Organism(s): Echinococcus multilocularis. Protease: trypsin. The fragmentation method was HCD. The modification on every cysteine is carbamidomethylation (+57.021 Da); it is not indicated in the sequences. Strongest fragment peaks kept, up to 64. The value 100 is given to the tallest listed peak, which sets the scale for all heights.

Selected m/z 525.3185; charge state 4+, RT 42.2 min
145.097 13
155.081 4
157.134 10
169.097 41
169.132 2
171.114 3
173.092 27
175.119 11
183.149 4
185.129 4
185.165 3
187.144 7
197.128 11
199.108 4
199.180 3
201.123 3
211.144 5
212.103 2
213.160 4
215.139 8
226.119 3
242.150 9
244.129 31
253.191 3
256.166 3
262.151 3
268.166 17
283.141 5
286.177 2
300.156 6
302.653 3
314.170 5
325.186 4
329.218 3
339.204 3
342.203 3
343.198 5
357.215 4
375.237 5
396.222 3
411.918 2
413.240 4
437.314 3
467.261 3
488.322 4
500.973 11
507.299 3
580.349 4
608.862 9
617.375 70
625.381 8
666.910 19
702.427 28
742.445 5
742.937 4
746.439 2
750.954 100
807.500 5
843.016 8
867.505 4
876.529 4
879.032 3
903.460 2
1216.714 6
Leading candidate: GALTAALPAVPLRLEHLISR (very high, 99%)
Mods: none
Calculated monoisotopic mass: 2097.2422 Da
Protein: Coatomer subunit alpha (EmuJ_000424800, A0A068XXS2)
Protein positions: 1029-1048
Residues the ladder does not order: G1-L3, P11-R13, L14-E15
Peaks accounted for:
145.097	int. TA-28
155.081	int. TA-18
157.134	int. AL-28
169.097	int. PA
169.132	int. VP-28
171.114	int. AV
173.092	int. TA
175.119	y1
183.149	int. LP-28
185.129	int. AL
187.144	int. LT-28
197.128	int. VP
201.123	int. IS
211.144	int. LP
215.139	int. LT
226.119	int. TAA-18
242.150	b3
244.129	int. TAA
256.166	int. AAL
262.151	y2
268.166	int. PAV
286.177	int. ALT
325.186	b4-18
343.198	b4
357.215	int. ALTA
375.237	y3
396.222	b5-18
411.918	y10^3
467.261	b6-18
488.322	y4
500.973	y13^3
580.349	b7-18
608.862	y10-17^2
617.375	y10^2
625.381	y5
666.910	y11^2
702.427	y12^2
742.445	y13-17^2
750.954	y13^2
807.500	y14^2
843.016	y15^2
867.505	y7
1216.714	y10-17